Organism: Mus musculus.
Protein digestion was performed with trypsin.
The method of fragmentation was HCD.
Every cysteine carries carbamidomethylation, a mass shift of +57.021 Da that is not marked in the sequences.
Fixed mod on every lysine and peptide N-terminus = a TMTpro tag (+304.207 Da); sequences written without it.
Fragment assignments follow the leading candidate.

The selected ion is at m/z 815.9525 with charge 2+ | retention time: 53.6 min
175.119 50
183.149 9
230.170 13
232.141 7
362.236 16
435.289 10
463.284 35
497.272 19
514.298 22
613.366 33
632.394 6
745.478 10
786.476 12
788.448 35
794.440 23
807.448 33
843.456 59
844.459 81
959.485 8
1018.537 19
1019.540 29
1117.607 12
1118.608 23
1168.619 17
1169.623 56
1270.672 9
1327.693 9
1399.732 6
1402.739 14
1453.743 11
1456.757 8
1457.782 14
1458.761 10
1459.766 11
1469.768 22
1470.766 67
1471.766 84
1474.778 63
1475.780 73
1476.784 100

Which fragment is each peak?
  175.119 y1 +R
  514.298 y4 +PLE
  613.366 y5 +V
  843.456 y7 +TE
  1168.619 y10 +PLD
  362.236 b1 +G
  463.284 b2 +T
  788.448 b5 +PLD
  1018.537 b7 +TE
  1117.607 b8 +V
  497.272 y4-17
  435.289 a2

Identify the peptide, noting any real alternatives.
GTPLDTEVPLER [confident]

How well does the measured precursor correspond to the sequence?
From the calculated m/z, 815.9522, an error of +0.4 ppm follows.

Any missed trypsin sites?
Zero missed sites.